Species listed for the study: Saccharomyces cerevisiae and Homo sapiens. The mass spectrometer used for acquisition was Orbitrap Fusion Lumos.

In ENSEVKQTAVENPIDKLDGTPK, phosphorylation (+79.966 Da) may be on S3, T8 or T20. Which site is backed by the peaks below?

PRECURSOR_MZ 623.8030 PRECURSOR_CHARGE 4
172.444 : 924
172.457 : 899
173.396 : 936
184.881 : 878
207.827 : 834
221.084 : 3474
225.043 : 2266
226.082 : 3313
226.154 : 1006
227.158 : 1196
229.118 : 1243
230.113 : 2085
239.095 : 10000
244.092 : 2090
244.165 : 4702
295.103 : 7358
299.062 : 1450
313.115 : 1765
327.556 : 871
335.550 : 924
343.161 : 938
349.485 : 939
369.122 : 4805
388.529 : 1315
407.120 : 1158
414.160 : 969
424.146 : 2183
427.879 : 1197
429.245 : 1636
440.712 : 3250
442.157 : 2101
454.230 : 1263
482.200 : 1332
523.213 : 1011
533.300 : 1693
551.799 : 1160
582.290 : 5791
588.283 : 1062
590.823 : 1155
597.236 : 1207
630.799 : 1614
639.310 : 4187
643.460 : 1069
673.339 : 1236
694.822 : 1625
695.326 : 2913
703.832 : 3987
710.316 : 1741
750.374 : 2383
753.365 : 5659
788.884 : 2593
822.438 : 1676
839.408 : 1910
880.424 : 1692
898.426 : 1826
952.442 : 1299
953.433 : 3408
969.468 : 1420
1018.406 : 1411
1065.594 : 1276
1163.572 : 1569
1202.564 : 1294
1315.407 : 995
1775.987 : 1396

T20 accounts for y10++ at 582.290, y11++ at 639.310 and y13++ at 753.365, which T8 cannot do. Fits T20, not S3: y10++ at 582.290, y11++ at 639.310 and y13++ at 753.365. Answer: T20 (ENSEVKQTAVENPIDKLDGT[Phospho]PK).

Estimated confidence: very strong
Identified fragments: y2+ +PK 244.165 | y4+ +GT[Phospho] 482.200 | y6+ +LD 710.316 | y8+ +DK 953.433 | y10+ +PI 1163.572 | y10++ 582.290 | y10+++ 388.529 | y11++ +N 639.310 | y12++ +E 703.832 | y13++ +V 753.365 | y14++ +A 788.884 | y15++ +T 839.408 | b2+ +EN 244.092 | y2-H2O+ 226.154 | y10-H3PO4+ 1065.594 | y10-H3PO4++ 533.300 | y11-NH3++ 630.799 | y12-H2O++ 694.822 | b2-H2O+ 226.082 | b3-H2O+ 313.115 | b4-H2O+ 442.157 | b8-H2O+ 898.426 | b9-H2O+ 969.468 | EV internal 229.118 | QT internal 230.113 | VEN internal 343.161 | KQTA internal 429.245 | ENPI internal 454.230